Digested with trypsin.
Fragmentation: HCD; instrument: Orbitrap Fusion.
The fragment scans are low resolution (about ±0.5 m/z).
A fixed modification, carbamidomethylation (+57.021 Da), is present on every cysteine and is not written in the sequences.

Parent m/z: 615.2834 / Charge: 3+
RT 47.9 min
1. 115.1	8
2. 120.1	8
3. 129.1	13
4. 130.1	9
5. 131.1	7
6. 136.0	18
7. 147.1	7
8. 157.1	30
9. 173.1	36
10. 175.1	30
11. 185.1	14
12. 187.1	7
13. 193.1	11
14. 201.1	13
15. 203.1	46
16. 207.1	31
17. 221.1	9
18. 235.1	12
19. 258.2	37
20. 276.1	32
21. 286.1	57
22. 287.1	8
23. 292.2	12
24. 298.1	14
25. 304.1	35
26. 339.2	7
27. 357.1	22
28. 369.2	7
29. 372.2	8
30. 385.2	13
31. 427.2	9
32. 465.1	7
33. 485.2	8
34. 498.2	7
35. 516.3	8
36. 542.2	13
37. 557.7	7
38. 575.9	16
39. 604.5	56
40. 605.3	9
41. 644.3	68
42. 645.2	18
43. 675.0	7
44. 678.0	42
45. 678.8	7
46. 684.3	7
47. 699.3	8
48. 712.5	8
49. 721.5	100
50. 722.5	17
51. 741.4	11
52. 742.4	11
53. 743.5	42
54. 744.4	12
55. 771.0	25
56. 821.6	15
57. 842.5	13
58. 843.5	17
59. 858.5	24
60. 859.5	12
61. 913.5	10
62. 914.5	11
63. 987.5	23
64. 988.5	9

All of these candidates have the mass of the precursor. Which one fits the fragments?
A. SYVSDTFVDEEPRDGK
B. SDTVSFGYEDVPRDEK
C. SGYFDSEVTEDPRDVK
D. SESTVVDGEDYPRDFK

The answer is SDTVSFGYEDVPRDEK, option B.

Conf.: 99%
Peaks accounted for: immonium F 120.1, y1-H2O 129.1, immonium Y 136.0, y1 147.1, a2 175.1, b2-H2O 185.1, b2 203.1, y2-H2O 258.2, y2 276.1, b3-H2O 286.1, b3 304.1, y6++ 372.2, b4-H2O 385.2, y9++ 575.9, y10++ 604.5, y5 644.3, y5 iso1 645.2, y11++ 678.0, y12-H2O++ 712.5, y12++ 721.5, y6 743.5, y6 iso1 744.4, y13++ 771.0, y14++ 821.6, y7 858.5, y7 iso1 859.5, y8 987.5, y8 iso1 988.5